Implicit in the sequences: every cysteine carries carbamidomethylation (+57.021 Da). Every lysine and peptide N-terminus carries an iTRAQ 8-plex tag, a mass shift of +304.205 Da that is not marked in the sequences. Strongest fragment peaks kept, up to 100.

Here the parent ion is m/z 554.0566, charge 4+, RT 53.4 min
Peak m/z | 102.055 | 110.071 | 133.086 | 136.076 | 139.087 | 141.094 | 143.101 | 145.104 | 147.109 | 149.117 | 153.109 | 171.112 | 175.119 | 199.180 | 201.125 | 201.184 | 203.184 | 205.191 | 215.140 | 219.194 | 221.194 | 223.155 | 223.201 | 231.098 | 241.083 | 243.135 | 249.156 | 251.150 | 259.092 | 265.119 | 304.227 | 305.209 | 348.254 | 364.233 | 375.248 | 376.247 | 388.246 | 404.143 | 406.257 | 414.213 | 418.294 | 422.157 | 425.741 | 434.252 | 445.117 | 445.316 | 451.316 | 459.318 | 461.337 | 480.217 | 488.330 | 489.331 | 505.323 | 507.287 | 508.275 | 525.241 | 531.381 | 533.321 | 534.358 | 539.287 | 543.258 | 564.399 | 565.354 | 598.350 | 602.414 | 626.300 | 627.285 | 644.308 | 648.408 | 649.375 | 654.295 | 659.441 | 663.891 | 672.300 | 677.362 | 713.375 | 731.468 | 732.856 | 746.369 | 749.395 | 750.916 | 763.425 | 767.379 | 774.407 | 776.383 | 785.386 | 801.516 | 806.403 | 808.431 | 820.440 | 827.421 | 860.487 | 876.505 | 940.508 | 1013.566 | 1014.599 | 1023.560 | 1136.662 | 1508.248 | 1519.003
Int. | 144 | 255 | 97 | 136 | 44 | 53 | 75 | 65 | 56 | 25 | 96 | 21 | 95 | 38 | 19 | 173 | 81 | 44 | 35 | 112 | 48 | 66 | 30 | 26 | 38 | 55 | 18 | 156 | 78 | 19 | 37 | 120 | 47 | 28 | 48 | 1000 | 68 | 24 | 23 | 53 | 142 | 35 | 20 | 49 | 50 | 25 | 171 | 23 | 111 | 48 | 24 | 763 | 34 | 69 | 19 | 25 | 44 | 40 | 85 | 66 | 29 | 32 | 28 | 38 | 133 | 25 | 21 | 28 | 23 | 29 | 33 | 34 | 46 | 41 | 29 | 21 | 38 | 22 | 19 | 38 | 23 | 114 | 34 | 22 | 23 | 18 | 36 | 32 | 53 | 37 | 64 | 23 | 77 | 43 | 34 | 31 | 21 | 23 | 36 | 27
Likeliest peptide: AIIEEYLHLNDM(+15.99)K
Probability: 99%
Modified residues: oxidation on M12
Elemental formula: C85[13C]14H161N23[15N]2O29S
Monoisotopic mass: 2212.2023 Da
Mass error: -2.3 ppm
Matched intensity: 64%
Bond coverage: 12 of 12
Precursor neutral mass: 2212.197 Da
Residues the ladder does not order: none
Assigned peaks: 451.316 = y1, 598.350 = y2, 713.375 = y3, 827.421 = y4, 414.213 = y4(2+), 940.508 = y5, 539.287 = y6(2+), 677.362 = y8(2+), 806.403 = y10(2+), 376.247 = b1, 489.331 = b2, 602.414 = b3, 731.468 = b4, 860.487 = b5, 1023.560 = b6, 1136.662 = b7, 750.916 = b10(2+), 808.431 = b11(2+), 534.358 = y2-CH4SO, 649.375 = y3-CH4SO, 763.425 = y4-CH4SO, 876.505 = y5-CH4SO, 1013.566 = y6-CH4SO, 507.287 = y6-CH4SO(2+), 774.407 = y10-CH4SO(2+), 348.254 = a1, 461.337 = a2, 215.140 = int(IE-CO), 223.155 = int(LH-CO), 231.098 = int(EE-CO), 241.083 = int(EE-H2O), 243.135 = int(IE), 251.150 = int(LH), 259.092 = int(EE), 364.233 = int(LHL), 404.143 = int(EEY-H2O), 422.157 = int(EEY), 480.217 = int(HLND), 543.258 = int(EYLH), 102.055 = immonium E, 110.071 = immonium H, 136.076 = immonium Y, 305.209 = tag ion

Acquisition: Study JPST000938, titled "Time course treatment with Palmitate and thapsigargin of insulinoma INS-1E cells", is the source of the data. Sample source (organism): Rattus rattus. Recorded for this sample: material: INS-1E insulinoma cells; strain: INS-1E. Protein cleavage by trypsin. Tandem mass spectra were obtained on LTQ Orbitrap Velos by means of HCD fragmentation.